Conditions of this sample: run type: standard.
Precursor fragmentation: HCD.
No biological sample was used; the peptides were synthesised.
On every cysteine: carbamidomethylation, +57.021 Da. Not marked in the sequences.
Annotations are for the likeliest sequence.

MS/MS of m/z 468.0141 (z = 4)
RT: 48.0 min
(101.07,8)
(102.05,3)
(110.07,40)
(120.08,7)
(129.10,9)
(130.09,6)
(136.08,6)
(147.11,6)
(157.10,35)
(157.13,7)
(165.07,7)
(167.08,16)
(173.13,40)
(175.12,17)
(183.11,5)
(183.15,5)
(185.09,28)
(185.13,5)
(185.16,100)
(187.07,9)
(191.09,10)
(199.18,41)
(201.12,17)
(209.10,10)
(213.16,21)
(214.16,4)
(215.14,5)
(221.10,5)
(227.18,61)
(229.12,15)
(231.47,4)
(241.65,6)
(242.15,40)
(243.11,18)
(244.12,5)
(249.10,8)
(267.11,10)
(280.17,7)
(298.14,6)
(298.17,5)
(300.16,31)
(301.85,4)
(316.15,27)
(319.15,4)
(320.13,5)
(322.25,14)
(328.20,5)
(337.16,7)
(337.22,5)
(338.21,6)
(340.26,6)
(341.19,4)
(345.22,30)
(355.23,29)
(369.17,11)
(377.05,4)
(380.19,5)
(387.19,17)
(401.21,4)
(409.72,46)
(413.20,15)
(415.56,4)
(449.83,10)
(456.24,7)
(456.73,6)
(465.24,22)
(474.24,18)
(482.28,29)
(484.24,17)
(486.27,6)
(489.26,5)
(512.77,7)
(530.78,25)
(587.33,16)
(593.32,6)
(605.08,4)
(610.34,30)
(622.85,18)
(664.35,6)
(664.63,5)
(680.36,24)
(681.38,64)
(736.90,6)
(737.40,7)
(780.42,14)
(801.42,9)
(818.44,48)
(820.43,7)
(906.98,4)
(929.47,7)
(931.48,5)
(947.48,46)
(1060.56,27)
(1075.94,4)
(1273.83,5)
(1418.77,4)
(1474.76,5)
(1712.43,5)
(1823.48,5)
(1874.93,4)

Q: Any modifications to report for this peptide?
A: No modifications to list.

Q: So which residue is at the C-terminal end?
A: That is arginine (R).

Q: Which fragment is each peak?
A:
175.12: y1 +R
345.22: y3 +GI
482.28: y4 +H
241.65: y4^2
610.34: y5 +Q
681.38: y6 +A
341.19: y6^2
818.44: y7 +H
409.72: y7^2
947.48: y8 +E
474.24: y8^2
1060.56: y9 +L
530.78: y9^2
587.33: y10^2 +L
622.85: y11^2 +A
415.56: y11^3
680.36: y12^2 +D
736.90: y13^2 +L
780.42: y14^2 +S
213.16: b2 +VL
328.20: y3-NH3
593.32: y5-NH3
664.35: y6-NH3
801.42: y7-NH3
401.21: y7-NH3^2
929.47: y8-H2O
465.24: y8-H2O^2
820.43: y15-NH3^2
185.16: a2
157.10: int PS-CO
157.13: int AL-CO
167.08: int PS-H2O
173.13: int SL-CO
183.11: int SL-H2O
185.09: int PS
185.13: int AL
187.07: int DA
199.18: int LL-CO
201.12: int SL
209.10: int HA
227.18: int LL
229.12: int LD
249.10: int EH-H2O
267.11: int EH
280.17: int LPS-H2O
298.14: int SLD-H2O
298.17: int LPS
300.16: int LDA
316.15: int SLD
337.16: int HAQ
380.19: int LEH
387.19: int SLDA
413.20: int PSLD
484.24: int PSLDA
101.07: imm Q
102.05: imm E
110.07: imm H
737.40: y13^2+i

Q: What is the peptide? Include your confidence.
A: VLPSLDALLEHAQHGIR (prob. 0.99)